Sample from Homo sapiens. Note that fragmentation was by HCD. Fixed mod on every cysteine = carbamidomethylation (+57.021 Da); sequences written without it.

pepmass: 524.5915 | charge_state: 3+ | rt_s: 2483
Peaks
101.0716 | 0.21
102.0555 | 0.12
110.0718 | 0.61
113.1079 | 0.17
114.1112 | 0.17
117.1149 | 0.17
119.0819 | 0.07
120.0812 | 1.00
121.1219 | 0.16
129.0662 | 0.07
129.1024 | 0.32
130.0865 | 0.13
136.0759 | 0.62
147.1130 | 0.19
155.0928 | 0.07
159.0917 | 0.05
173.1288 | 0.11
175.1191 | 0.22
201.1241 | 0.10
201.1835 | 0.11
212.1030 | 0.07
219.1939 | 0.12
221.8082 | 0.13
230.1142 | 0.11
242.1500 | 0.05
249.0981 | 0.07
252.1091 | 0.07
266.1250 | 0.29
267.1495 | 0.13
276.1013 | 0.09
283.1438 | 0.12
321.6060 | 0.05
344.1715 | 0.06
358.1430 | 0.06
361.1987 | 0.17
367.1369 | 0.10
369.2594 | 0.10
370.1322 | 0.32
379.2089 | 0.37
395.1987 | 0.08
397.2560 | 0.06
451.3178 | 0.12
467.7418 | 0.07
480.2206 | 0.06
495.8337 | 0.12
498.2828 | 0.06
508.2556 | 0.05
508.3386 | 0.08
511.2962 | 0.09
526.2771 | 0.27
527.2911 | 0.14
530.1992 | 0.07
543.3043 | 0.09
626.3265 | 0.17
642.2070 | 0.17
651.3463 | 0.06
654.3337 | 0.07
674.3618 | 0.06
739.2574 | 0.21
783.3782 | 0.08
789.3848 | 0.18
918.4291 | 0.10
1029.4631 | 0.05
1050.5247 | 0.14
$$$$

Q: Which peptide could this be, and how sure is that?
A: HQLFQEYDNHIK (confidence 99%)

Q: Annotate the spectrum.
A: imm F at 120.08, imm Y at 136.08, imm H at 110.07, b3 at 379.21, y1-H2O at 129.10, b2 at 266.13, b4 at 526.28, imm Q at 101.07, y1 at 147.11, y6 at 789.38, y5 at 626.33, b3-H2O at 361.20, y1-NH3 at 130.09, imm E at 102.06, int. DNH at 367.14, y7 at 918.43, y4 at 511.30, b6 at 783.38, y6^2+ at 395.20, int. YDNH at 530.20, b2-NH3 at 249.10, b5 at 654.33, int. NH at 252.11, a4 at 498.28, y3 at 397.26, int. DNHI at 480.22, int. QL at 242.15, y8-NH3 at 1029.46

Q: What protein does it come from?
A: NF-kappa-B essential modulator (IKBKG, Q9Y6K9), residues 235 to 246.

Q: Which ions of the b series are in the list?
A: b2, b3, b4, b5 and b6.

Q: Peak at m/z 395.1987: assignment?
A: m/z 395.1987 is identified as y6^2+, representing the last 6 residues (YDNHIK), charge 2+.